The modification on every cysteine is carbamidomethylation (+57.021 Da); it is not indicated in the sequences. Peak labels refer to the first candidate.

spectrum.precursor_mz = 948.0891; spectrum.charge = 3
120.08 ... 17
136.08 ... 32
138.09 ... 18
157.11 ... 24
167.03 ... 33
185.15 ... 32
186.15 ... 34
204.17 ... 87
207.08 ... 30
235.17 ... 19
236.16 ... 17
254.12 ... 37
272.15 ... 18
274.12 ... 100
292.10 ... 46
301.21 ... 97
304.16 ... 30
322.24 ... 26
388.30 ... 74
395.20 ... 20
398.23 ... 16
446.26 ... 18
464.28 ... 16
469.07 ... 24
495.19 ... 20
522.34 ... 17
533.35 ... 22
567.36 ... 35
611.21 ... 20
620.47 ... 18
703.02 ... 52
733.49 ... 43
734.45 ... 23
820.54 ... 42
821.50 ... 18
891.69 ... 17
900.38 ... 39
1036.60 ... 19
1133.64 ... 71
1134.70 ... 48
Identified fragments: no ion series assigned
Likeliest peptide: not identified
Neutral mass: 2841.245 Da

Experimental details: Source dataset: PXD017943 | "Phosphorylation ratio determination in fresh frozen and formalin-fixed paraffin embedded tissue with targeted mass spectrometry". This one is from Homo sapiens. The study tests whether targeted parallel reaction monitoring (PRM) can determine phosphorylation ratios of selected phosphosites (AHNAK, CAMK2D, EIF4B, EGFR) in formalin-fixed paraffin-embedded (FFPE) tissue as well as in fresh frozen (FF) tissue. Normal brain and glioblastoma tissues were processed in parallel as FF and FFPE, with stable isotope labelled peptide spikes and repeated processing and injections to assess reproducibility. Sample details: material: fresh frozen brain tissue; clinical group: normal brain. Measured on Orbitrap Fusion Lumos. Fragment m/z values are accurate only to about 0.5.